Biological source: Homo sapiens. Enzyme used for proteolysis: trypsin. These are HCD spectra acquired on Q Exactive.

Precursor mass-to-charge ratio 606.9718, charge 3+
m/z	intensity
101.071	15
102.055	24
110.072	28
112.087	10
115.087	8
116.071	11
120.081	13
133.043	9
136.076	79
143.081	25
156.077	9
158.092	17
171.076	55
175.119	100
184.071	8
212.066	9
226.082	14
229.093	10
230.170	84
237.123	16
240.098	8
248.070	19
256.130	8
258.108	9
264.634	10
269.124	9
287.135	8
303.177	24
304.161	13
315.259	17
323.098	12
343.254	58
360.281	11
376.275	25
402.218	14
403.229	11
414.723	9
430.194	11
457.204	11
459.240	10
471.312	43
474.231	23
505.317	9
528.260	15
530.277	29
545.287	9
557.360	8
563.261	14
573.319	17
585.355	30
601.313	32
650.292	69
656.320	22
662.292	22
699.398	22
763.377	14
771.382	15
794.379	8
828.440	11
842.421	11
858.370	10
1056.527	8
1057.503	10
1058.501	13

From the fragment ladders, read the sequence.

At charge 3+, a precursor m/z of 606.9718 gives a neutral mass of 1817.894 Da.

y series, read from the C-terminus, starting from water plus a proton (19.018):
y1 175.119: +156.101 = R
y2 304.161: +129.042 = E
y3 403.229: +99.068 = V
y4 563.261: +160.032 = C(+57.02)
y5 650.292: +87.031 = S
y6 763.377: +113.085 = L/I
Gap between the last y ion and the whole peptide (MH+): 1055.52 = an unresolved gap

b series read N-terminus first; origin at a proton (1.007):
b1 343.254: +342.247 = L/I with the terminal +229.16
b2 471.312: +128.058 = Q
b3 585.355: +114.043 = N
b4 699.398: +114.043 = N
b5 828.440: +129.042 = E
b7 1056.527: +228.087 = a gap (could be M + P, or N + N, in either order)

From these steps alone: (+229.16)-LQNNE[gap 228.087]LSC(+57.02)VER. L = Leu or Ile.

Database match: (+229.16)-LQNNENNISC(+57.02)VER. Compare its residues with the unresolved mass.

228.087: NN, 228.086 by calculation
Calculated mass 1817.889 Da; observed 1817.894 Da.

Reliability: very high
Peaks accounted for: 175.119 y1; 304.161 y2; 403.229 y3; 563.261 y4; 650.292 y5; 763.377 y6; 343.254 b1; 471.312 b2; 585.355 b3; 699.398 b4; 828.440 b5; 1056.527 b7; 158.092 y1-NH3; 287.135 y2-NH3; 315.259 a1; 557.360 a3; 101.071 imm Q; 102.055 imm E; 112.087 imm R-NH3; 133.043 imm C(cam); 230.170 intact tag